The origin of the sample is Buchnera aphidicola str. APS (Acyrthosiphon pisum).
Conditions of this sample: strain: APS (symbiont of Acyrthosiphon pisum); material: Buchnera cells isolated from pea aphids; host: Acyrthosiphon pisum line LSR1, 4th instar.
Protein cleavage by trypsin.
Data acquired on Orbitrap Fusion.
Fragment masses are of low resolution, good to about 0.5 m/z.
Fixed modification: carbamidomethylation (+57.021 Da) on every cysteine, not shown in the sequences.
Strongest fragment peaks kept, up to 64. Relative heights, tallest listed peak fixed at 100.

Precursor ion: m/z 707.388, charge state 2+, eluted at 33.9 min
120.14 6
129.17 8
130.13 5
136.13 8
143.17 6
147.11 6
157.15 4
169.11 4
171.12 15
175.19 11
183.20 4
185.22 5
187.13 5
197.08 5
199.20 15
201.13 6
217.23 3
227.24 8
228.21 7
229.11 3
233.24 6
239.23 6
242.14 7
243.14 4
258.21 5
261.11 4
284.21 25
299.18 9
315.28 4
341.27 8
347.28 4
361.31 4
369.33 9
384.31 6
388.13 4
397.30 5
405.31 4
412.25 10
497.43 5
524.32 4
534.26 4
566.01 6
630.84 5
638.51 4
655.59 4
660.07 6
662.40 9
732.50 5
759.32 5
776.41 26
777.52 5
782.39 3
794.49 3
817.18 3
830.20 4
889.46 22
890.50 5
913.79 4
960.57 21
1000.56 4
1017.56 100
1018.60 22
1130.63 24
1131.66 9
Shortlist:
1) IGIIGAINQETER 99%
Modified residues: none
Formula: C60H104N18O21
Theoretical neutral mass: 1412.7623 Da
Explained intensity: 61%
Bond coverage: 10 of 12
Protein match: 5'-methylthioadenosine/S-adenosylhomocysteine nucleosidase (mtnN, P57306)
Residues: 3-15
Neutral mass: 1412.761 Da
Residues the ladder does not order: I1-G2, T11-E12
Peak labels: 175.19: y1; 405.31: y3; 534.26: y4; 662.40: y5; 776.41: y6; 889.46: y7; 960.57: y8; 1017.56: y9; 1130.63: y10; 566.01: y10^2; 171.12: b2; 284.21: b3; 397.30: b4; 638.51: b7; 157.15: y1-H2O; 759.32: y6-NH3; 1000.56: y9-NH3; 143.17: a2; 369.33: a4; 497.43: a6; 777.52: y6+i; 890.50: y7+i; 1018.60: y9+i; 1131.66: y10+i